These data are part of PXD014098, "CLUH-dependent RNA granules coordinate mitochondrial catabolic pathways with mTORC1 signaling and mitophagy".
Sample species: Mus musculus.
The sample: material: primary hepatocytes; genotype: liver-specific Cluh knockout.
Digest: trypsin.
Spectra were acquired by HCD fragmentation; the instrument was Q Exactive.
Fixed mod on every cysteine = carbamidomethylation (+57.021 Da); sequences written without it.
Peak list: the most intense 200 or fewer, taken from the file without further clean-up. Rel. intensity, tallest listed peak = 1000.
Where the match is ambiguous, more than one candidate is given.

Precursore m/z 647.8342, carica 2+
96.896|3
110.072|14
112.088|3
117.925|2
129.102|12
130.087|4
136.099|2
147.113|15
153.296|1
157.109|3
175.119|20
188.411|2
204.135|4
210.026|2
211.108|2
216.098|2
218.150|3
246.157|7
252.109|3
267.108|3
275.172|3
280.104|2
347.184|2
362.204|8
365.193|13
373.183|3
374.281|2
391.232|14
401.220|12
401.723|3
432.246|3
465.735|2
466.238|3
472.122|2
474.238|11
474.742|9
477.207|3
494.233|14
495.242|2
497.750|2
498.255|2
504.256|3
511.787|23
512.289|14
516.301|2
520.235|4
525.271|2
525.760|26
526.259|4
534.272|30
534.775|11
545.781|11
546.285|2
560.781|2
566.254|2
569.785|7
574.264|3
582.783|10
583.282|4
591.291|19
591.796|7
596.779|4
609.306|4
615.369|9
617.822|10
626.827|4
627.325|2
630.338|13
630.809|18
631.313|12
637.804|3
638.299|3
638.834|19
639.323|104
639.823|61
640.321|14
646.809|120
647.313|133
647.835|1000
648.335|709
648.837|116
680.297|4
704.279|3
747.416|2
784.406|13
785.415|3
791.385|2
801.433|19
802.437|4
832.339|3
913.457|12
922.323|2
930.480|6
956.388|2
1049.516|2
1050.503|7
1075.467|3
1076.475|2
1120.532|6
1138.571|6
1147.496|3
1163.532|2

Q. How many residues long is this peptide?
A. Number of residues: 11.

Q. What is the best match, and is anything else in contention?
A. INHEGEVNRAR, high, 99%

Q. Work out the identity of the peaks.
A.
110.072  imm(H)
112.088  imm(R-NH3)
157.109  y1-H2O+
175.119  y1+
211.108  b2-NH3+
246.157  y2+
252.109  int. NH
267.108  int. HE
347.184  b3-H2O+
365.193  b3+
401.220  y7++
401.723  y7++ isotope
465.735  y8++
466.238  a4+
477.207  b4-NH3+
494.233  b4+
516.301  y4+
525.271  y9-H2O++
525.760  y9-NH3++
526.259  y9-NH3++ isotope
534.272  y9++
534.775  y9++ isotope
560.781  b10++
582.783  y10-NH3++
583.282  y10-NH3++ isotope
591.291  y10++
591.796  y10++ isotope
615.369  y5+
638.834  precursor-H2O++
639.323  precursor-NH3++
639.823  precursor-NH3++ isotope
640.321  precursor-NH3++ 2nd isotope
647.835  precursor++
648.335  precursor++ isotope
648.837  precursor++ 2nd isotope
680.297  b6+
784.406  y7-NH3+
785.415  y7-NH3+ isotope
801.433  y7+
802.437  y7+ isotope
913.457  y8-NH3+
930.480  y8+
1049.516  b9+
1050.503  y9-NH3+

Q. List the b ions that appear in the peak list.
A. b3, b4, b6, b9 and b10.

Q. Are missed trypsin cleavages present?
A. 1, C-terminal to R9.